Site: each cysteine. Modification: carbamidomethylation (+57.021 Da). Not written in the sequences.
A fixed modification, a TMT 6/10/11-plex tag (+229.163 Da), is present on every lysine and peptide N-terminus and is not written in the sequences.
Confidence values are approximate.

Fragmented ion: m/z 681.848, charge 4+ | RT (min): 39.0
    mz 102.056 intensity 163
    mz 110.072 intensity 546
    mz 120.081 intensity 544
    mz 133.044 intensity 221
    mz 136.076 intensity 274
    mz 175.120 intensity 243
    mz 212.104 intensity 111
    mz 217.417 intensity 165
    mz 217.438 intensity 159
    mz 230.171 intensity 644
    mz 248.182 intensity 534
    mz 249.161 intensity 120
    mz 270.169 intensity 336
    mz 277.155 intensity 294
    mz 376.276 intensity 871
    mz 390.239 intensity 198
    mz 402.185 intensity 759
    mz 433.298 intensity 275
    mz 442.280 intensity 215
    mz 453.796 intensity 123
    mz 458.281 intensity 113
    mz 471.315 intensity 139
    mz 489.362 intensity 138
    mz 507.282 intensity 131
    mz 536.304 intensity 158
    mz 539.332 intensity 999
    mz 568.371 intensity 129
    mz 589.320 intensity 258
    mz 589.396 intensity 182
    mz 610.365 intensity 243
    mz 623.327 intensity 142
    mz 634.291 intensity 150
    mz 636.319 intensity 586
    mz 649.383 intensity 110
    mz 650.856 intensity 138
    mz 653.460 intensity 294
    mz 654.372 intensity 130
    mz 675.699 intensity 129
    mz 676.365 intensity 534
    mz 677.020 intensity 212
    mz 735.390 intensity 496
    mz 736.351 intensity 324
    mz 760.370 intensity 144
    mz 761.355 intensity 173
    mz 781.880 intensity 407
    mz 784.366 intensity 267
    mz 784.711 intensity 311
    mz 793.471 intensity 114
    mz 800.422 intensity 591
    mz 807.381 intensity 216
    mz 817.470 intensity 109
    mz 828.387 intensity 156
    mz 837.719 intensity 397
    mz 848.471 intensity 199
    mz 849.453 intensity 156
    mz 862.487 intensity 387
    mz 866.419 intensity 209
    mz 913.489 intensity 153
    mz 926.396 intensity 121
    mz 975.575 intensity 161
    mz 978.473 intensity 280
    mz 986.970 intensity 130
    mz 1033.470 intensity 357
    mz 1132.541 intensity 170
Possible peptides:
1. GSMSSGLEFVSHNPPSEAAAPPVAR (confidence 90%)
Elemental formula: C115[13C]4H187N32[15N]O38S; Intensity explained: 32%; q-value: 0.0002; Precursor neutral mass: 2723.363 Da
Peaks accounted for:
102.056 → Imm-E
110.072 → Imm-H
120.081 → Imm-F
175.120 → y1
230.171 → tag ion
270.169 → y5 2+
442.280 → y4
539.332 → y5
610.365 → y6
736.351 → b6
781.880 → b13 2+
800.422 → y16 2+
978.473 → b8
986.970 → b17 2+

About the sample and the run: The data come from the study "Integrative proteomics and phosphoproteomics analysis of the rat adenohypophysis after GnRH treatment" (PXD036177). The sample is from Rattus norvegicus. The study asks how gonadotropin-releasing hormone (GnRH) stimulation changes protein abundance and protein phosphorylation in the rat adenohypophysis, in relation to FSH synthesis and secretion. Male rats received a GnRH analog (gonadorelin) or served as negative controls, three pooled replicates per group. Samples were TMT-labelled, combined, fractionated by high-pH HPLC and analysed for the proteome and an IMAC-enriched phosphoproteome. Recorded for this sample: material: adenohypophysis; multiplexed conditions: negative control and GnRH (gonadorelin) treated. enzyme=trypsin. Fragment spectra were generated by HCD and measured on Q Exactive HF.